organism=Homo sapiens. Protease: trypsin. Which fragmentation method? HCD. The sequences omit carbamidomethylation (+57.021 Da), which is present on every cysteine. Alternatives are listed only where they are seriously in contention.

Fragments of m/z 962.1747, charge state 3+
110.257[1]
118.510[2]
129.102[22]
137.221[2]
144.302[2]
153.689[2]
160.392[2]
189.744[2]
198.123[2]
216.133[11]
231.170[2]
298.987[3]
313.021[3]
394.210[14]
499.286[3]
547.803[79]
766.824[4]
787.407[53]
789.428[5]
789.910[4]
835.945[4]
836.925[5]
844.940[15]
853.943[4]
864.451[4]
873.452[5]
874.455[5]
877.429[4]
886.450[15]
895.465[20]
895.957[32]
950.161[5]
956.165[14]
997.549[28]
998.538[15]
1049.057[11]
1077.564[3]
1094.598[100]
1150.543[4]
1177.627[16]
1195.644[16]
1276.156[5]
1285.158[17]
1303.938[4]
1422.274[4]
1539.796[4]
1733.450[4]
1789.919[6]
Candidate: VSKPSQLQAHTPASQQTPPLPPYASPR as its M+1 isotope
Est. probability: 90%
PTMs: none; Elemental formula: C128H203N37O39; Theoretical neutral mass: 2882.5039 Da; Share of listed intensity explained: 80%; Taxon: Homo sapiens
Peak identities:
110.257[1] [?]
118.510[2] [?]
129.102[22] [?]
137.221[2] [?]
144.302[2] [?]
153.689[2] [?]
160.392[2] [?]
189.744[2] [?]
198.123[2] [int(SK-H2O)]
216.133[11] [int(SK)]
231.170[2] [?]
298.987[3] [?]
313.021[3] [?]
394.210[14] [y7^2]
499.286[3] [b5]
547.803[79] [y10^2]
766.824[4] [?]
787.407[53] [y7]
789.428[5] [?]
789.910[4] [?]
835.945[4] [b16-H2O^2]
836.925[5] [?]
844.940[15] [b16^2]
853.943[4] [y16^2]
864.451[4] [?]
873.452[5] [?]
874.455[5] [?]
877.429[4] [?]
886.450[15] [b17-H2O^2]
895.465[20] [b17^2]
895.957[32] [y17-NH3^2]
950.161[5] [?]
956.165[14] [parent-NH3^3]
997.549[28] [y9]
998.538[15] [?]
1049.057[11] [b20^2]
1077.564[3] [y10-NH3]
1094.598[100] [y10]
1150.543[4] [?]
1177.627[16] [b11]
1195.644[16] [y11]
1276.156[5] [y24-H2O^2]
1285.158[17] [y24^2]
1303.938[4] [?]
1422.274[4] [?]
1539.796[4] [?]
1733.450[4] [?]
1789.919[6] [b17]